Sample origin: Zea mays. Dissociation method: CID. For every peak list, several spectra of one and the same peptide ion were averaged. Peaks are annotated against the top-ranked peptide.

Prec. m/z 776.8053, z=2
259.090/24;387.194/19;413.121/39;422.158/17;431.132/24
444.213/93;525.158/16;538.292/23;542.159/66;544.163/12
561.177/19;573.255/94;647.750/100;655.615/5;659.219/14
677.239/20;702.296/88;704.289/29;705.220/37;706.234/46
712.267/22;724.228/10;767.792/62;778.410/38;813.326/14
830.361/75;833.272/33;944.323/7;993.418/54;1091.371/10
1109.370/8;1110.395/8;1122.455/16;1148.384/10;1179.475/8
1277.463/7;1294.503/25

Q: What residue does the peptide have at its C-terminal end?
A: R (arginine).

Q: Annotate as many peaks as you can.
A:
387.194	y3
444.213	y4
573.255	y5
702.296	y6
830.361	y7
993.418	y8
1122.455	y9
1179.475	y10
1294.503	y11
647.750	y11²⁺
712.267	y12²⁺
259.090	b2
431.132	b4
1109.370	b9
813.326	y7-NH3
1277.463	y11-NH3
413.121	b4-H2O
542.159	b5-H2O
705.220	b6-H2O
833.272	b7-H2O
1091.371	b9-H2O
1148.384	b10-H2O
767.792	parent-H2O²⁺

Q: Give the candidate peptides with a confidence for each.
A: EEN[Deamidated]GEYQEEGPDR - high, 99%

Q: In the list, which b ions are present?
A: b2, b4 and b9.

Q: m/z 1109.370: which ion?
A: At m/z 1109.370: b9, corresponding to the first 9 residues (EENGEYQEE), charge 1+.

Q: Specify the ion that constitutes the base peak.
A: Peak at m/z 647.750, assigned y11²⁺: the last 11 residues (NGEYQEEGPDR), charge 2+.

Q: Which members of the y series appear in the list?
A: y3, y4, y5, y6, y7, y8, y9, y10, y11 and y12.